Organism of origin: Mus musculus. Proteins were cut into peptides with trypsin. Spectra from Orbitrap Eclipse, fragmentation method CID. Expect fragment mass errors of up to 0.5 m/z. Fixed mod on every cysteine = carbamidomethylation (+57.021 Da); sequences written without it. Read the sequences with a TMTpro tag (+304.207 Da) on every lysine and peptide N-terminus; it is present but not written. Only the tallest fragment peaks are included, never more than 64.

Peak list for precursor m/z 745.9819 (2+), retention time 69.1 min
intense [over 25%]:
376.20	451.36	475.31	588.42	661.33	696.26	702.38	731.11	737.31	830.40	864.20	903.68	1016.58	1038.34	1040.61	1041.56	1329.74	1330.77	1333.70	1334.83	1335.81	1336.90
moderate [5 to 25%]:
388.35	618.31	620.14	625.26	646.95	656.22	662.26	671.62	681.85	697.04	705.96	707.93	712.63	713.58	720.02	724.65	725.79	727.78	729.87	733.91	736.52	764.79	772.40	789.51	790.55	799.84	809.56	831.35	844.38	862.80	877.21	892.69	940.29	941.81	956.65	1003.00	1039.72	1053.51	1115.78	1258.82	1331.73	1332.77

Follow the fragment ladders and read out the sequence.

The precursor sits at m/z 745.9819 with charge 2+, so the neutral mass is 1489.949 Da.

y series read C-terminus first; origin at water plus a proton (19.018):
y1 451.36: +432.34 = K(+304.21)
y3 661.33: +209.97 = maybe L/I + P; order not shown
y4 789.51: +128.18 = Q
y5 903.68: +114.17 = N
y6 1016.58: +112.90 = L/I
y7 1115.78: +99.20 = V
Last y ion to MH+: 375.18 = A with the terminal +304.21

b-ion ladder, read starting at the N-terminus, from a single proton (1.007):
b1 376.20: +375.19 = A with the terminal +304.21
b2 475.31: +99.11 = V
b3 588.42: +113.11 = L/I
b4 702.38: +113.96 = N
b5 830.40: +128.02 = Q
b7 1040.61: +210.21 = maybe L/I + P; order not shown
Difference between MH+ less water and the last b ion: 432.34 = K(+304.21)

Reading, N- to C-terminus: AVLNQ(210.21 Da)K (unresolved stretches are given as masses). L stands for leucine or isoleucine, which have the same mass.

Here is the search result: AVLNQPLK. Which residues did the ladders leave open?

210.21: PL, 210.137 by calculation
The peptide's calculated mass is 1489.948 Da.

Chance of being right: 0.99
Peak assignments: {"y1": 451.36, "y3": 661.33, "y4": 789.51, "y5": 903.68, "y6": 1016.58, "y7": 1115.78, "b1": 376.20, "b2": 475.31, "b3": 588.42, "b4": 702.38, "b5": 830.40, "b7": 1040.61, "y4-17": 772.40, "p-18^2+": 737.31, "y3 isotope": 662.26, "b5 isotope": 831.35, "b7 isotope": 1041.56}